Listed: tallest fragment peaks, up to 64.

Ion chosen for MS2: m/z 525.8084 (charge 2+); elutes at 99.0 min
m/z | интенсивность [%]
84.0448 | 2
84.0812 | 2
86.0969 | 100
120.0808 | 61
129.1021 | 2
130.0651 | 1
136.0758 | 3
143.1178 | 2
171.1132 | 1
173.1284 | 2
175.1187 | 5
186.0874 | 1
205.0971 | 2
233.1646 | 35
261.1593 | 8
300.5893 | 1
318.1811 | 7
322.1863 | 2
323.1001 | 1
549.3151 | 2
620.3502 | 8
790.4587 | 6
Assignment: IFGLANIFR
Reliability: 0.99
Modified residues: none
Formula: C51H79N13O11
Calculated mass: 1049.6022 Da
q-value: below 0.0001
Protein match: DUF350 domain-containing protein (BG04_1727, A0A0B6AGJ2)
Organism: Priestia megaterium
Observed mass: 1049.602 Da
Stretches of unproven order: I1-F2, N6-I7
Identified fragments:
L/I immonium: 86.10
F immonium: 120.08
a2: 233.16
b2: 261.16
y5: 620.35
b3: 318.18
y7: 790.46
y1: 175.12
int GL-CO: 143.12
int FG: 205.10
y4: 549.32
y2: 322.19
int GL: 171.11
int AN: 186.09

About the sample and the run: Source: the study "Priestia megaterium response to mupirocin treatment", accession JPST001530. Sample origin: Priestia megaterium NBRC 15308 = ATCC 14581. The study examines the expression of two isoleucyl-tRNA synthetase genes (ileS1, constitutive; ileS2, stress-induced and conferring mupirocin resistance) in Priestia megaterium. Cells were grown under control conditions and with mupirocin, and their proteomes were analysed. Recorded for this sample: strain: NBRC 15308 (ATCC 14581). The proteins were cleaved with trypsin. Measurements were performed with Q Exactive as the instrument.